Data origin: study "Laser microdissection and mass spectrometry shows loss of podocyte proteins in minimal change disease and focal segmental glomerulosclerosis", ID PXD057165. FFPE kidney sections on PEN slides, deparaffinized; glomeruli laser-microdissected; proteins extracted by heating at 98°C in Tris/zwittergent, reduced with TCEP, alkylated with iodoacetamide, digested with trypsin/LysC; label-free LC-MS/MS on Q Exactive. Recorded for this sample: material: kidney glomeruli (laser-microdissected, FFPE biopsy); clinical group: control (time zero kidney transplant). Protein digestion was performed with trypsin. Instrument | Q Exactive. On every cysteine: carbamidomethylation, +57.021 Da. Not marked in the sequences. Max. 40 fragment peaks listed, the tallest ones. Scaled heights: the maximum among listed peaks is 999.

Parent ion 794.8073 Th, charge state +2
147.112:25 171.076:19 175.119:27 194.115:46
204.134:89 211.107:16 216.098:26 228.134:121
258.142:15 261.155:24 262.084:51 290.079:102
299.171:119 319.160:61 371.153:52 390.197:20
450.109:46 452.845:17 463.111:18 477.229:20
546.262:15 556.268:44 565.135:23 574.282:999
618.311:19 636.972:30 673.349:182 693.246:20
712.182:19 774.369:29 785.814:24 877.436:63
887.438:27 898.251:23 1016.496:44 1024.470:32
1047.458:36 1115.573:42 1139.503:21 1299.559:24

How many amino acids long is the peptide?
Its length is 14 residues.

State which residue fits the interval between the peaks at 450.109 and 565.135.
The spacing comes out at 115.026. That corresponds to aspartate (D), residue mass 115.027.

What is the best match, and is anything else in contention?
{"CECDM[Oxidation]GFVPSADGK": "99%"}

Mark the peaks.
574.28 y6, 673.35 y7, 290.08 b2, 204.13 y2, 877.44 y9, 319.16 y3, 371.15 internal-PSAD, 262.08 a2, 450.11 b3, 556.27 y6-H2O, 1024.47 y10, 147.11 y1, 565.14 b4, 898.25 b7-H2O, 1139.50 y11, 477.23 y5, 390.20 y4

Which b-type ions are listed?
b2, b3 and b4.